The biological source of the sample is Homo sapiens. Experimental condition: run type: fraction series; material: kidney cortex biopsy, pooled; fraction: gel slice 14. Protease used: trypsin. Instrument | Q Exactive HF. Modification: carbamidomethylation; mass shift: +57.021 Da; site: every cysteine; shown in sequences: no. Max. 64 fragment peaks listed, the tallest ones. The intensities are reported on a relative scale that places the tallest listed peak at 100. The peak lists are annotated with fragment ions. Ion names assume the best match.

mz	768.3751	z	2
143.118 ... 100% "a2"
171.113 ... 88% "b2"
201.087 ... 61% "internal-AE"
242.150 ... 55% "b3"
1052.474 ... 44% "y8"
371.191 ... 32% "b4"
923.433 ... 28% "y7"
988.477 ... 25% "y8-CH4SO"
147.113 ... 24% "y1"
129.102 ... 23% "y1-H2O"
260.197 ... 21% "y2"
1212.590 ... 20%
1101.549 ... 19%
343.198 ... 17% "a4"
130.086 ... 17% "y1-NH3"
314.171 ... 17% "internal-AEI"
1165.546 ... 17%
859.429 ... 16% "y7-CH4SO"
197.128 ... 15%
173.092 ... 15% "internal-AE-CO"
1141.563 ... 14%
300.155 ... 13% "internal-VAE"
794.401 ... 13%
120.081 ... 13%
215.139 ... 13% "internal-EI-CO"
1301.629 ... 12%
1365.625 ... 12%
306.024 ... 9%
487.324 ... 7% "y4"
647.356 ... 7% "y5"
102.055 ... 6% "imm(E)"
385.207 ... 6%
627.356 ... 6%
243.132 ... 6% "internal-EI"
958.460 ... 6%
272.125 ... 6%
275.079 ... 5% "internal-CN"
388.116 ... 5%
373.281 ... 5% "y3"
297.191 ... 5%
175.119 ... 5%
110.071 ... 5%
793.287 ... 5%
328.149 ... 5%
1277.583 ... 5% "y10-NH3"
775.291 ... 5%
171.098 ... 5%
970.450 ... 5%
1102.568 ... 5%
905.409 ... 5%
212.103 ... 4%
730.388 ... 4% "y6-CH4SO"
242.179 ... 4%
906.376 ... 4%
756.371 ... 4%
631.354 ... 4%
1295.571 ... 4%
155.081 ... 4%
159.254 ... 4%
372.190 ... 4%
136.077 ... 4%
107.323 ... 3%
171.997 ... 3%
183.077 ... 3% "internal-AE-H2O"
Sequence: AVAEIEEM[+15.9949]CNILK - 99%
PTMs: oxidation on M8
Monoisotopic mass: 1534.7371 Da
Error: -1.0 ppm
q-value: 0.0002
Source protein: Glycine amidinotransferase, mitochondrial (GATM, P50440)
Residues: 123-135
Measured neutral mass: 1534.736 Da
Residues whose order the peaks leave open: A1-V2, E7-M8